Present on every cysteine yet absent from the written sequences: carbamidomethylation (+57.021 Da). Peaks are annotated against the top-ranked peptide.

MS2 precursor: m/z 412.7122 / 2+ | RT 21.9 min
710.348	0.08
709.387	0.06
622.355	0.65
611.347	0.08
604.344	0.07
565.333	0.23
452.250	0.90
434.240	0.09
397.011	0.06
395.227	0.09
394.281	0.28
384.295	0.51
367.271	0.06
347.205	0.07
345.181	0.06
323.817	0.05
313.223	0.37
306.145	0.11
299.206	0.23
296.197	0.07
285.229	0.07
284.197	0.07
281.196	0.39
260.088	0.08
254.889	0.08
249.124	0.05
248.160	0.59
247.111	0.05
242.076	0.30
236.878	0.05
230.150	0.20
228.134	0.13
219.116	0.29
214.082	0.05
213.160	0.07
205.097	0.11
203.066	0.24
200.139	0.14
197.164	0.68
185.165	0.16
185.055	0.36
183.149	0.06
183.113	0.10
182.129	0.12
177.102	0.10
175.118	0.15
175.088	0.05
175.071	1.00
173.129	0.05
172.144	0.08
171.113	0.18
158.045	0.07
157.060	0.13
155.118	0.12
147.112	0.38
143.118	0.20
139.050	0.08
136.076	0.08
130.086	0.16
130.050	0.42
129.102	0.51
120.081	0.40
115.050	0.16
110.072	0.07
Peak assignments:
mz,ion
147.112,y1+
248.160,y2+
395.227,y3+
452.250,y4+
565.333,y5+
622.355,y6+
709.387,y7+
203.066,b2+
260.088,b3+
129.102,y1-H2O+
130.086,y1-NH3+
230.150,y2-H2O+
434.240,y4-H2O+
604.344,y6-H2O+
185.055,b2-H2O+
242.076,b3-H2O+
175.071,a2+
143.118,int GI-CO
171.113,int GI
177.102,int GF-CO
205.097,int GF
228.134,int GIG
249.124,int FT
306.145,int GFT
120.081,immonium F
Best candidate: DSGIGFTK
Assignment confidence: 99%
Could also be: none close
Molecular formula: C36H57N9O13; Calculated mass: 823.4076 Da; Precursor error: +2.7 ppm; Matched intensity: 56%; Bond coverage: 7 of 7; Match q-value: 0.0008; Termini: one end was not made by the enzyme

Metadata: Digestion enzyme: trypsin. Fragmentation: HCD; instrument: Q Exactive.